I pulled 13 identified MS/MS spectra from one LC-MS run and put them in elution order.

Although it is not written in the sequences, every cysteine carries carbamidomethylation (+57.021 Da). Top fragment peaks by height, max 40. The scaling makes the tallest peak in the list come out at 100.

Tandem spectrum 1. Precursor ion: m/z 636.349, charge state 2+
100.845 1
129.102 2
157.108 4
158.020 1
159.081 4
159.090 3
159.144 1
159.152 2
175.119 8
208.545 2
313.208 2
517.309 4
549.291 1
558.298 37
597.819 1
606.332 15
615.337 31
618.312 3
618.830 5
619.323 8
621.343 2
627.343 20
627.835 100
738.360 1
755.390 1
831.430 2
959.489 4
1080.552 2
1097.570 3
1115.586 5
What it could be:
1. RRQGQELSAAR (confidence 0.99)
Modifications: none | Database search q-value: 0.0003 | Taxon: Homo sapiens | Neutral mass: 1270.683 Da | Residues the ladder does not order: G4-E6, L7-A10
Fragment annotation:
* 627.835 = p-NH3++
* 558.298 = y10++
* 627.343 = p-H2O++
* 175.119 = y1
* 1115.586 = y10
* 517.309 = y5
* 157.108 = y1-H2O
* 959.489 = y9
* 1097.570 = b10
* 1080.552 = b10-NH3
* 313.208 = b2
* 831.430 = y8
* 738.360 = b6-NH3
* 549.291 = b10++
* 755.390 = b6

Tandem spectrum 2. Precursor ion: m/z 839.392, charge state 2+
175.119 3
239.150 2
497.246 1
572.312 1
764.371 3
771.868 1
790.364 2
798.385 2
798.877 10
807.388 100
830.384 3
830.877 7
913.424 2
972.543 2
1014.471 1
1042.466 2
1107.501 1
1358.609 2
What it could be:
1. VRNHYNEEM(ox)SNLR (confidence 0.90)
Modifications: oxidation on M9 | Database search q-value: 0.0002 | Taxon: Homo sapiens | Neutral mass: 1676.769 Da | Residues the ladder does not order: V1-E7, M9-L12
Fragment annotation:
* 807.388 = p-CH4SO++
* 830.877 = p-NH3++
* 830.384 = p-H2O++
* 175.119 = y1
* 1042.466 = b8
* 239.150 = b2-NH3
* 1358.609 = y11-CH4SO
* 913.424 = b7
* 1014.471 = a8
* 1107.501 = y9-CH4SO
* 572.312 = y5-CH4SO

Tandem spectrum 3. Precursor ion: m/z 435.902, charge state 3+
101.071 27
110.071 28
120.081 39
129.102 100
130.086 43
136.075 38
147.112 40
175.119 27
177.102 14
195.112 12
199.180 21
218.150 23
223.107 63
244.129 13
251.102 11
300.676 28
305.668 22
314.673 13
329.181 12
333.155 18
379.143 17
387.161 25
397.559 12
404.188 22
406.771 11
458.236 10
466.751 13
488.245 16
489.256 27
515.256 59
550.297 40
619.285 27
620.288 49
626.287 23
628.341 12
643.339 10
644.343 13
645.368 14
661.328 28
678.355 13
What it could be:
1. DRDKIQGFQAK (confidence 0.99)
Modifications: none | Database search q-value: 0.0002 | Taxon: Homo sapiens | Neutral mass: 1304.684 Da | Residues the ladder does not order: R2-D3, G7-Q9
Fragment annotation:
* 129.102 = y1-H2O
* 515.256 = b4
* 130.086 = y1-NH3
* 550.297 = y5
* 147.112 = y1
* 120.081 = immonium F
* 661.328 = y6-NH3
* 101.071 = immonium Q
* 387.161 = b3
* 218.150 = y2
* 404.188 = internal GFQA
* 305.668 = b5-H2O++
* 333.155 = internal QGF
* 678.355 = y6
* 314.673 = b5++
* 329.181 = y3-NH3
* 397.559 = y10+++
* 628.341 = b5

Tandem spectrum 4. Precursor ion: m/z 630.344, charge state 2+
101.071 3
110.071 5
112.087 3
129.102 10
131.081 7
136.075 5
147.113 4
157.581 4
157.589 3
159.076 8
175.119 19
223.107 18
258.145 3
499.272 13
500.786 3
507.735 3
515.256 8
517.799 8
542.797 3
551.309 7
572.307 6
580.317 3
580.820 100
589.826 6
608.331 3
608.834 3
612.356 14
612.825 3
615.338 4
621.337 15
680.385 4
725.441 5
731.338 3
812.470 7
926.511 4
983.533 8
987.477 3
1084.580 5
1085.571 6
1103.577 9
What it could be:
1. SATGNSILGQRR (confidence 0.90)
Modifications: none | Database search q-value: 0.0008 | Taxon: Homo sapiens | Neutral mass: 1258.673 Da | Residues the ladder does not order: S1-A2, G4-R11
Fragment annotation:
* 175.119 = y1
* 621.337 = p-H2O++
* 612.356 = y5-NH3
* 499.272 = y4-NH3
* 159.076 = b2
* 983.533 = y9-NH3
* 551.309 = y10++
* 812.470 = y7-NH3
* 131.081 = a2
* 1085.571 = b11
* 725.441 = y6-NH3
* 1084.580 = y10-NH3
* 926.511 = y8-NH3
* 112.087 = immonium R-NH3
* 542.797 = y10-NH3++
* 101.071 = immonium Q
* 500.786 = y9++

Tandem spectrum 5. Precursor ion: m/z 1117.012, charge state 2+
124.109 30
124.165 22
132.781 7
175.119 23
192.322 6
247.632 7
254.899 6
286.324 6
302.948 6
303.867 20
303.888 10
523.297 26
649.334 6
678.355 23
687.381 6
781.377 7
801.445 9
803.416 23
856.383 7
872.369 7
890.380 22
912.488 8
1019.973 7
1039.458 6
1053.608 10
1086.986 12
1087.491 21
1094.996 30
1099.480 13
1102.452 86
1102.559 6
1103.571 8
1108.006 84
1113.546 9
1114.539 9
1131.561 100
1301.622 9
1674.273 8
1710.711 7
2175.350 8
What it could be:
1. HGYGCTTLPDGHREEGKYR (confidence 0.90)
Modifications: only the fixed ones | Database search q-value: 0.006 | Taxon: Homo sapiens | Neutral mass: 2232.009 Da | Residues the ladder does not order: H1-G2, Y3-L8, P9-D10, G11-R13, G16-Y18
Fragment annotation:
* 1131.561 = y9
* 1102.452 = b10
* 1108.006 = p-H2O++
* 523.297 = y4
* 175.119 = y1
* 890.380 = b8
* 1114.539 = y9-NH3
* 1113.546 = y9-H2O
* 1019.973 = y17++
* 1710.711 = b15
* 872.369 = b8-H2O
* 781.377 = y6

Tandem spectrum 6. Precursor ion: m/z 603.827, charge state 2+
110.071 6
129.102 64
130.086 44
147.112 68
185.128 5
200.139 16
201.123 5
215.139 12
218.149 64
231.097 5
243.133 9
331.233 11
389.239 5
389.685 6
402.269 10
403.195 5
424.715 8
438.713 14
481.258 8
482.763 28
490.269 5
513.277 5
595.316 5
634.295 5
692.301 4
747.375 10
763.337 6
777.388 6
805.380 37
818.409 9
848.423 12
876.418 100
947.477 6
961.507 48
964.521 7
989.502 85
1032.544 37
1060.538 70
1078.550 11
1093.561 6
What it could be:
1. LENRYEALAK (confidence 0.99)
Modifications: none | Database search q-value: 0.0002 | Taxon: Homo sapiens | Neutral mass: 1205.639 Da | Residues the ladder does not order: N3-R4, Y5-E6
Fragment annotation:
* 876.418 = b7
* 989.502 = b8
* 1060.538 = b9
* 147.112 = y1
* 129.102 = y1-H2O
* 218.149 = y2
* 961.507 = a8
* 130.086 = y1-NH3
* 1032.544 = a9
* 805.380 = b6
* 482.763 = y8++
* 200.139 = y2-H2O
* 438.713 = b7++
* 215.139 = a2
* 848.423 = a7
* 331.233 = y3
* 402.269 = y4
* 243.133 = b2
* 964.521 = y8
* 1093.561 = y9
* 777.388 = a6
* 201.123 = y2-NH3
* 595.316 = p-NH3++
* 403.195 = b6++
* 513.277 = b4
* 185.128 = internal AL

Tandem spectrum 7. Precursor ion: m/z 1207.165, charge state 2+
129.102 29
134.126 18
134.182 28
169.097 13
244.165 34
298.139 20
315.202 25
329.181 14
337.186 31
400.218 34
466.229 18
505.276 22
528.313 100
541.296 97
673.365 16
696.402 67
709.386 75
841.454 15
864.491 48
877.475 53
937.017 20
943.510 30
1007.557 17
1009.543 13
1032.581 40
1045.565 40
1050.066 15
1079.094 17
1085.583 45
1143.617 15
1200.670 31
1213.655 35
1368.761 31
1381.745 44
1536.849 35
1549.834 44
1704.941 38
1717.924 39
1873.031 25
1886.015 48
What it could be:
1. KEAAKPAPAPAPAPAPAPAPAPEAPK (confidence 0.99)
Modifications: none | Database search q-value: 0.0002 | Taxon: Homo sapiens | Neutral mass: 2412.315 Da | Residues the ladder does not order: K1-A3, P6-A7, P8-A9, P10-A11, P12-A13, P14-A15, P16-A17, P18-A19, P20-A21, P22-E23, P25-K26
Fragment annotation:
* 528.313 = b5
* 541.296 = y5
* 709.386 = y7
* 696.402 = b7
* 877.475 = y9
* 864.491 = b9
* 1886.015 = y21
* 1085.583 = b24++
* 1549.834 = y17
* 1381.745 = y15
* 1032.581 = b11
* 1045.565 = y11
* 1717.924 = y19
* 1704.941 = b19
* 1536.849 = b17
* 1213.655 = y13
* 244.165 = y2
* 400.218 = b4
* 1368.761 = b15
* 1200.670 = b13
* 337.186 = internal PAPA
* 943.510 = y21++
* 129.102 = y1-H2O
* 1873.031 = b21
* 315.202 = y3
* 505.276 = internal PAPAPA
* 937.017 = b21++
* 298.139 = internal APE
* 466.229 = internal PAPEA
* 1007.557 = y22++
* 1050.066 = b23++
* 329.181 = b3
* 169.097 = internal PA

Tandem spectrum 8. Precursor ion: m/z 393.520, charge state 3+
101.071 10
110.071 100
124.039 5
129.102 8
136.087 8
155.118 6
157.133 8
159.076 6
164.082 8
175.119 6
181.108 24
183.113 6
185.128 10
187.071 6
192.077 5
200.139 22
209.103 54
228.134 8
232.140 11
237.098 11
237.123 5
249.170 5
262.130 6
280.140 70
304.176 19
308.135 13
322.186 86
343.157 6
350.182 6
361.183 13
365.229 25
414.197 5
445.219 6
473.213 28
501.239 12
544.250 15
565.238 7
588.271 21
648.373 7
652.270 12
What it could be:
1. NIDALSGM(ox)EGR (confidence 0.90)
Modifications: oxidation on M8 | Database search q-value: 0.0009 | Taxon: Homo sapiens | Neutral mass: 1177.538 Da | Residues the ladder does not order: N1-I2, G7-M8
Fragment annotation:
* 200.139 = a2
* 588.271 = y6-CH4SO
* 361.183 = y3
* 501.239 = y5-CH4SO
* 652.270 = y6
* 232.140 = y2
* 228.134 = b2
* 565.238 = y5
* 343.157 = b3
* 175.119 = y1
* 414.197 = b4

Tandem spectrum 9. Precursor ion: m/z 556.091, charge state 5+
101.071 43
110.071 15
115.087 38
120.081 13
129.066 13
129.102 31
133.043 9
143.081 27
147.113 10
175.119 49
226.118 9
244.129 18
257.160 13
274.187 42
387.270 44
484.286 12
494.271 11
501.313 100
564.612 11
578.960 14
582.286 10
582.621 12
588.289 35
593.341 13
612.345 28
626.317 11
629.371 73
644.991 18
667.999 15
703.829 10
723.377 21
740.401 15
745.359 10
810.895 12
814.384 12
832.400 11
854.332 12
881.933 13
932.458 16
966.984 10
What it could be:
1. AATLHVHSDQKPPHDGALGSQQNLVR (confidence 0.99)
Modifications: none | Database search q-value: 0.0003 | Taxon: Homo sapiens | Neutral mass: 2775.419 Da | Residues the ladder does not order: L4-H5, H7-D9, Q10-G16, L18-G19, S20-Q21
Fragment annotation:
* 501.313 = y4
* 629.371 = y5
* 175.119 = y1
* 387.270 = y3
* 101.071 = immonium Q
* 274.187 = y2
* 115.087 = a2
* 588.289 = b17+++
* 612.345 = y5-NH3
* 143.081 = b2
* 644.991 = b19+++
* 244.129 = b3
* 932.458 = b9
* 110.071 = immonium H
* 740.401 = y6-NH3
* 593.341 = b6
* 881.933 = b17++
* 129.066 = internal GA
* 257.160 = y2-NH3
* 484.286 = y4-NH3
* 494.271 = b5
* 564.612 = b16+++
* 966.984 = b19++
* 226.118 = b3-H2O

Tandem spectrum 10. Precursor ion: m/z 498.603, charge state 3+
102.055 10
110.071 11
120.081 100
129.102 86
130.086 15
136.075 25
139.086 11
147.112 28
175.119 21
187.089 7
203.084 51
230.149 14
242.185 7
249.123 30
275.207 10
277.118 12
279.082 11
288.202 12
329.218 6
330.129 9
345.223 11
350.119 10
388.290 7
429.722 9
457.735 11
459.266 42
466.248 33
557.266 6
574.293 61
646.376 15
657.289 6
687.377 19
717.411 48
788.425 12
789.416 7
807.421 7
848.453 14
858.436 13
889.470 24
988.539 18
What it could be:
1. FETKVTTLDNGLR (confidence 0.99)
Modifications: none | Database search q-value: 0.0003 | Taxon: Homo sapiens | Neutral mass: 1492.787 Da | Residues the ladder does not order: F1-E2, T3-K4
Fragment annotation:
* 120.081 = immonium F
* 574.293 = y5
* 459.266 = y4
* 249.123 = a2
* 889.470 = y8
* 175.119 = y1
* 687.377 = y6
* 988.539 = y9
* 230.149 = internal TK
* 277.118 = b2
* 288.202 = y2
* 788.425 = y7
* 345.223 = y3
* 102.055 = immonium E
* 789.416 = b7-H2O
* 807.421 = b7
* 557.266 = y5-NH3
* 329.218 = internal TKV

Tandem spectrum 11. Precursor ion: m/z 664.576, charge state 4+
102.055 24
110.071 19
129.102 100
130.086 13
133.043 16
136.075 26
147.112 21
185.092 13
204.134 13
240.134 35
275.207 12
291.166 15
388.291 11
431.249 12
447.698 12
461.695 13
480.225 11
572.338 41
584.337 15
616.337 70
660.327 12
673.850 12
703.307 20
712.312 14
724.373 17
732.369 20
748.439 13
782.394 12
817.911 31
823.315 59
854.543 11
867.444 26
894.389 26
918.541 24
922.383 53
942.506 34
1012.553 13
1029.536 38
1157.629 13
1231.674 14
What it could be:
1. TRCTSCGVVAENYKSPICPALSGK (confidence 0.90)
Modifications: only the fixed ones | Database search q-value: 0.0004 | Taxon: Homo sapiens | Neutral mass: 2654.275 Da | Residues the ladder does not order: T1-G7, E11-Y13, P16-I17, P19-L21
Fragment annotation:
* 129.102 = y1-H2O
* 823.315 = b7
* 922.383 = b8
* 572.338 = y6
* 1029.536 = y10
* 942.506 = y9
* 817.911 = y15++
* 894.389 = a8
* 136.075 = immonium Y
* 867.444 = y16++
* 102.055 = immonium E
* 147.112 = y1
* 732.369 = y7
* 133.043 = immonium C(cam)
* 291.166 = y3
* 185.092 = internal SP
* 461.695 = b8++
* 1157.629 = y11
* 204.134 = y2
* 130.086 = y1-NH3
* 782.394 = y14++

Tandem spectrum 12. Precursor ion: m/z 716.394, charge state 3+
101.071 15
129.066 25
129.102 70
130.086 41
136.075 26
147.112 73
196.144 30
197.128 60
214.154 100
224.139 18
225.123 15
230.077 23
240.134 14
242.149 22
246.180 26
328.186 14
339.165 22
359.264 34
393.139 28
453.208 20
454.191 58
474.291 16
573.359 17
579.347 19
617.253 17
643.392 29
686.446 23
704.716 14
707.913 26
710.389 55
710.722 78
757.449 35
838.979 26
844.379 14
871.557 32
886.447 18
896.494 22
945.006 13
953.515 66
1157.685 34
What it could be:
1. QINDYVEKGTQGKIVDLVK (confidence 0.99)
Modifications: none | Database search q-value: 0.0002 | Taxon: Homo sapiens | Neutral mass: 2146.160 Da | Residues the ladder does not order: Q1-I2, G9-Q11, G12-K13
Fragment annotation:
* 214.154 = a2
* 710.722 = p-NH3+++
* 147.112 = y1
* 129.102 = y1-H2O
* 953.515 = y17++
* 454.191 = b4-NH3
* 710.389 = p-H2O+++
* 130.086 = y1-NH3
* 757.449 = y14++
* 359.264 = y3
* 1157.685 = y11
* 871.557 = y8
* 643.392 = y12++
* 393.139 = internal NDY
* 136.075 = immonium Y
* 838.979 = y15++
* 246.180 = y2
* 707.913 = y13++
* 230.077 = internal ND
* 686.446 = y6
* 896.494 = y16++
* 242.149 = b2
* 339.165 = b3-NH3
* 453.208 = b4-H2O
* 579.347 = y11++
* 224.139 = b2-H2O
* 886.447 = b16-NH3++
* 573.359 = y5
* 617.253 = b5-NH3
* 474.291 = y4
* 101.071 = a1
* 225.123 = b2-NH3
* 844.379 = b7-H2O
* 328.186 = internal IVD
* 945.006 = y17-NH3++

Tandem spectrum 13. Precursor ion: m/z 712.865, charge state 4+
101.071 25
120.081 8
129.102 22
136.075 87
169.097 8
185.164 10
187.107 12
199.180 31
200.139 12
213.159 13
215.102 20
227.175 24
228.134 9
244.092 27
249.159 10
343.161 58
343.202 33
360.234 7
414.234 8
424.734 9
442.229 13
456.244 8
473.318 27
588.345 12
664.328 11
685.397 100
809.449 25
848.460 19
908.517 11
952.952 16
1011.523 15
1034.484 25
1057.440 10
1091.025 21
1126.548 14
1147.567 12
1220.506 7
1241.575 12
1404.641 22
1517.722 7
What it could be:
1. VDQVIILYSGDKIYDDYYPDLKGR (confidence 0.99)
Modifications: none | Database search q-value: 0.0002 | Taxon: Homo sapiens | Neutral mass: 2847.431 Da | Residues the ladder does not order: V1-D2, S9-K12, K22-R24
Fragment annotation:
* 685.397 = y6
* 136.075 = immonium Y
* 343.161 = b3
* 343.202 = y6++
* 199.180 = internal II-CO
* 244.092 = internal DQ
* 473.318 = y4
* 1034.484 = y17++
* 101.071 = immonium Q
* 227.175 = internal II
* 1404.641 = y11
* 1091.025 = y18++
* 215.102 = b2
* 848.460 = y7
* 952.952 = y16++
* 1011.523 = y8
* 1126.548 = y9
* 213.159 = internal VI
* 442.229 = b4
* 187.107 = a2
* 1147.567 = y19++
* 1241.575 = y10
* 200.139 = internal QV-CO
* 588.345 = y5
* 185.164 = internal VI-CO
* 424.734 = y7++
* 228.134 = internal QV
* 456.244 = internal DQVI
* 414.234 = a4
* 1517.722 = y12
* 360.234 = y3

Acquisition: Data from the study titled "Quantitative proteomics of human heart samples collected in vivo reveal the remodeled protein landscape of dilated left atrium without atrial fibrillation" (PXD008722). This one is from Homo sapiens. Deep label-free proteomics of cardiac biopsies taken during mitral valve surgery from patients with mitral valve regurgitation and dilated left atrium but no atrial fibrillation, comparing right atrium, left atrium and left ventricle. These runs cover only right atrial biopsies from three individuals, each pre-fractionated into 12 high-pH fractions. Recorded for this sample: material: right atrium biopsy; clinical group: mitral valve regurgitation; fraction: 12. Proteins were subjected to digestion with trypsin. Fragmentation by HCD; spectra measured on Q Exactive.